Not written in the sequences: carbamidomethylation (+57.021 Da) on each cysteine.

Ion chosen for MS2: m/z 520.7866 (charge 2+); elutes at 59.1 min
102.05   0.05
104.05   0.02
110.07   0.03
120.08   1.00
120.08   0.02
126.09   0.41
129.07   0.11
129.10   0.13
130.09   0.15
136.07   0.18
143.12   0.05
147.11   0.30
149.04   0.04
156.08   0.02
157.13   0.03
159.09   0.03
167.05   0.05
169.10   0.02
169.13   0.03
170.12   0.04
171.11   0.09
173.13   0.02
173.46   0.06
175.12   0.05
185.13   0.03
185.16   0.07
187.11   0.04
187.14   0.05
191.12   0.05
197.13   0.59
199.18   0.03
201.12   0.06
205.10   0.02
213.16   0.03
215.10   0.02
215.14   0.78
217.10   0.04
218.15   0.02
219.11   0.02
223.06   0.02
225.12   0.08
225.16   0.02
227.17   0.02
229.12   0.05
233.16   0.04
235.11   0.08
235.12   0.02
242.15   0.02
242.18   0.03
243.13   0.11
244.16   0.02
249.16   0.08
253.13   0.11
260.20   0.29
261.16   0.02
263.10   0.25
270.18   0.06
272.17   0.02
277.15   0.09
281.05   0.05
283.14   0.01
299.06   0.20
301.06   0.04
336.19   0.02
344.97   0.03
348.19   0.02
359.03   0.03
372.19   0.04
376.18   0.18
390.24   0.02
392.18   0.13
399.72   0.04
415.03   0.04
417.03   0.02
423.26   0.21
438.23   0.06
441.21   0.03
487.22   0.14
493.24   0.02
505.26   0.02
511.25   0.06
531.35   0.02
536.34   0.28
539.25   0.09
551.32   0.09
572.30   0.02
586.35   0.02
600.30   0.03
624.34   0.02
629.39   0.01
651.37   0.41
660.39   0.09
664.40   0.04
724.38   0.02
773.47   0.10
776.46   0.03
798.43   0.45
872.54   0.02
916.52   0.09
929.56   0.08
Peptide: EIFDLYIK, very strong
Molecular formula: C51H77N9O14; Calculated monoisotopic mass: 1039.5590 Da; Precursor error: -0.3 ppm; Precursor neutral mass: 1039.559 Da; Order not shown by the fragments: E1-I2
Fragment assignments: 147.11: y1 | 260.20: y2 | 423.26: y3 | 536.34: y4 | 651.37: y5 | 798.43: y6 | 399.72: y6++ | 243.13: b2 | 129.10: y1-H2O | 130.09: y1-NH3 | 242.18: y2-H2O | 225.12: b2-H2O | 372.19: b3-H2O | 487.22: b4-H2O | 600.30: b5-H2O | 102.05: a1 | 215.14: a2 | 201.12: internal DL-CO | 229.12: internal DL | 233.16: internal IF-CO | 235.11: internal FD-CO | 249.16: internal LY-CO | 261.16: internal IF | 263.10: internal FD | 277.15: internal LY | 376.18: internal IFD | 390.24: internal LYI | 392.18: internal DLY | 505.26: internal DLYI | 539.25: internal FDLY | 120.08: F immonium | 136.07: Y immonium

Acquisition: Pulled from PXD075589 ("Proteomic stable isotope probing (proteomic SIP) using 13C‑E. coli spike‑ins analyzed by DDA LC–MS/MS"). The sample: organism: mouse gut microbiome with Escherichia coli spike-in; material: feces peptides spiked with E. coli peptides; treatment: 13C-labeled E. coli peptide spike-in; dose: 50 atom% 13C. For digestion, trypsin was used. Precursors were fragmented using HCD; instrument: Orbitrap Fusion.